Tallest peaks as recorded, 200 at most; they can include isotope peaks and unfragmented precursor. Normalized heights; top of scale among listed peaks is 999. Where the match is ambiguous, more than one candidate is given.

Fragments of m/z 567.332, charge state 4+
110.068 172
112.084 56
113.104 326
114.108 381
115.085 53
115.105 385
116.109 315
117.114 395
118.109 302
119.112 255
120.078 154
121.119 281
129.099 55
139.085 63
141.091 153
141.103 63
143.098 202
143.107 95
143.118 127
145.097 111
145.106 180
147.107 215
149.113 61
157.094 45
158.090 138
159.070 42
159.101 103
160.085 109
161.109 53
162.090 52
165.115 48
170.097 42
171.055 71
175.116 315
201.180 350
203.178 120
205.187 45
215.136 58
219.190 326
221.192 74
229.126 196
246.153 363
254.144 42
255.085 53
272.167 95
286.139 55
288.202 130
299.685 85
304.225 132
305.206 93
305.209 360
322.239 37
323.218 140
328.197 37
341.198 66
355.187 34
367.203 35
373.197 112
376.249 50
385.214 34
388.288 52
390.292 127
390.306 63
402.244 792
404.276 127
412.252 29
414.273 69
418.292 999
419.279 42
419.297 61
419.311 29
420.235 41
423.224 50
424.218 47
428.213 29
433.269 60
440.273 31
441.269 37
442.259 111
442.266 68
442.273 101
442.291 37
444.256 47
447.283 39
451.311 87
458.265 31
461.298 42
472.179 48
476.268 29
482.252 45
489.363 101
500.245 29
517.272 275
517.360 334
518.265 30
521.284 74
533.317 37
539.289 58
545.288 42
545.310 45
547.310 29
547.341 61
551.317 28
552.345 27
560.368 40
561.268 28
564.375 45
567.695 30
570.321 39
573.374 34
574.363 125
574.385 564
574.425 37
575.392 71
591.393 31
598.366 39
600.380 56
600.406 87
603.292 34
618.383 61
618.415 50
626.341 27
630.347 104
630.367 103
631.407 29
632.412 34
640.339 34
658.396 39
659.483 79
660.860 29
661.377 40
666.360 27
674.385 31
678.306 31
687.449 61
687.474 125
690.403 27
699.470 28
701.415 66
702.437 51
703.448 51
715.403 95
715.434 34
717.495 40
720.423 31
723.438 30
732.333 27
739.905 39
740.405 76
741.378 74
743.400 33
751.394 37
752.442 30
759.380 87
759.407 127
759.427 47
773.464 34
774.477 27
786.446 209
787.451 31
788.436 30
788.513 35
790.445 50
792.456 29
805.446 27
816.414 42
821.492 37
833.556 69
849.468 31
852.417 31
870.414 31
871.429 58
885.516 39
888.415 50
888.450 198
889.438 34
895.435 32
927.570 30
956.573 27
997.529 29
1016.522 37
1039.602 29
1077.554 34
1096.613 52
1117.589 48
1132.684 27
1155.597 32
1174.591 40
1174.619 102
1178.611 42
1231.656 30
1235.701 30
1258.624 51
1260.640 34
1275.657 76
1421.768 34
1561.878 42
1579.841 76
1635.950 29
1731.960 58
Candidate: [iTRAQ8plex]-LVGLTGTK[iTRAQ8plex]EEIDGVAR 99%
Mods: an iTRAQ 8-plex tag on the N-terminus and an iTRAQ 8-plex tag on K8
Elemental formula: C85[13C]14H172N26[15N]2O31
Theoretical neutral mass: 2265.3154 Da
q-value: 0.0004
Species: Mus musculus
Residues whose order the peaks leave open: G13-V14
Fragment matches: 113.104 tag reporter, 114.108 tag reporter, 115.105 tag reporter, 116.109 tag reporter, 117.114 tag reporter, 118.109 tag reporter, 119.112 tag reporter, 121.119 tag reporter, 158.090 y1-NH3, 175.116 y1, 229.126 y2-NH3, 246.153 y2, 286.139 IDG internal, 305.209 whole tag, 328.197 y3-NH3, 385.214 y4-NH3, 390.306 a1, 402.244 y4, 418.292 b1, 419.297 b1 iso1, 489.363 a2, 500.245 y5-NH3, 517.272 y5, 517.360 b2, 574.385 b3, 575.392 b3 iso1, 630.347 y6, 660.860 y9 2+, 687.474 b4, 739.905 y11 2+, 741.378 y7-H2O, 759.407 y7, 788.513 b5, 790.445 y12 2+, 870.414 y8-H2O, 871.429 y8-NH3, 888.450 y8, 1421.768 y10, 1579.841 y12, 1731.960 y14-H2O

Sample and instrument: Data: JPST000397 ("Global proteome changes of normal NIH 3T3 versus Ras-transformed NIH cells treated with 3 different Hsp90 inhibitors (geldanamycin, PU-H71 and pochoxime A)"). Taxonomy: Mus musculus. The sample: material: cultured fibroblast cells; time: 24 h treatment; medium: DMEM with 10% fetal bovine serum; mixed in run: normal NIH-3T3 and Ras-transformed NIH-3T3 cells treated with vehicle (DMSO), geldanamycin, PU-H71 or pochoxime A. Proteins were cut into peptides with trypsin. The mass spectrometer used for acquisition was TripleTOF 5600.